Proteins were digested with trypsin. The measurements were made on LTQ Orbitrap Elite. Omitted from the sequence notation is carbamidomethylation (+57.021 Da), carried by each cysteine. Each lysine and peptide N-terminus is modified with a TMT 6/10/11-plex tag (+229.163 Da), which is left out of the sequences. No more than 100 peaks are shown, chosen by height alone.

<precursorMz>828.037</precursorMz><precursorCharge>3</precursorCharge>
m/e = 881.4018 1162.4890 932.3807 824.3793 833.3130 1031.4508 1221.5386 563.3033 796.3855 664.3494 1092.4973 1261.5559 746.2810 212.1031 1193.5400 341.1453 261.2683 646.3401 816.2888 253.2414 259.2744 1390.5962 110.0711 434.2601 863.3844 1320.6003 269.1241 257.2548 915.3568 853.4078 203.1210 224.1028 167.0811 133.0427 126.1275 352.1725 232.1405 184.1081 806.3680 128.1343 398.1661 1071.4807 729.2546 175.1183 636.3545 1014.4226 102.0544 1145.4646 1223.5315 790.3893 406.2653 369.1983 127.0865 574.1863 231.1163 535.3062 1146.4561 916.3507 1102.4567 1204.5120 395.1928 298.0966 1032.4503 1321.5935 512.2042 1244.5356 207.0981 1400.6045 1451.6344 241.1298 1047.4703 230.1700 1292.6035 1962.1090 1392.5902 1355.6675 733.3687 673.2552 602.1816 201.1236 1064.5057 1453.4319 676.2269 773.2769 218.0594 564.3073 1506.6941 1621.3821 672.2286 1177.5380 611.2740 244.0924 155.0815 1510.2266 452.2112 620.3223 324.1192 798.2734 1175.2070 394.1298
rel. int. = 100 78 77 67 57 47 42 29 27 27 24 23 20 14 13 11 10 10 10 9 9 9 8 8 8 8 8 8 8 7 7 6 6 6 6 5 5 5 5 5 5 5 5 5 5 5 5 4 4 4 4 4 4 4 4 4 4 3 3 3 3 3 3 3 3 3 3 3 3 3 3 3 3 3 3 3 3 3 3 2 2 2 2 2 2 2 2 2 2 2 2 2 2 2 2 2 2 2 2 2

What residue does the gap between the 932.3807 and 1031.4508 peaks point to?
Delta = 99.0701; match: valine (V) (residue mass 99.0684).

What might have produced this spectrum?
GFETCGPNEVMVVSGCCHGR - 0.99

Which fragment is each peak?
881.4018  b6
1162.4890  y10
932.3807  y8
824.3793  b5
833.3130  y7
1031.4508  y9
1221.5386  b9
563.3033  b3
796.3855  a5
664.3494  b4
1092.4973  b8
1261.5559  y11
746.2810  y6
212.1031  internal PN
1193.5400  a9
341.1453  internal PNE
646.3401  b4-H2O
816.2888  y7-NH3
1390.5962  y12
110.0711  immonium H
434.2601  b2
863.3844  b6-H2O
1320.6003  b10
269.1241  internal GPN
915.3568  y8-NH3
853.4078  a6
203.1210  internal VM-CO
133.0427  immonium C(cam)
126.1275  reporter ion
352.1725  y3-NH3
232.1405  y2
184.1081  internal PN-CO
806.3680  b5-H2O
128.1343  reporter ion
398.1661  internal GPNE
729.2546  y6-NH3
175.1183  y1
636.3545  a4
1014.4226  y9-NH3
102.0544  immonium E
1145.4646  y10-NH3
406.2653  a2
369.1983  y3
127.0865  internal GP-CO
231.1163  internal VM
535.3062  a3
1204.5120  b9-NH3
298.0966  internal CH
1032.4503  y9 iso1
1321.5935  b10 iso1
512.2042  y4-NH3
1244.5356  y11-NH3
1451.6344  b11
230.1700  whole tag
1292.6035  a10
1064.5057  a8
218.0594  internal CG
564.3073  b3 iso1
672.2286  y5-NH3
244.0924  internal NE
155.0815  internal GP

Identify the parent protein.
Flotillin (MGAL_10B077256, A0A8B6H503), residues 2 to 21.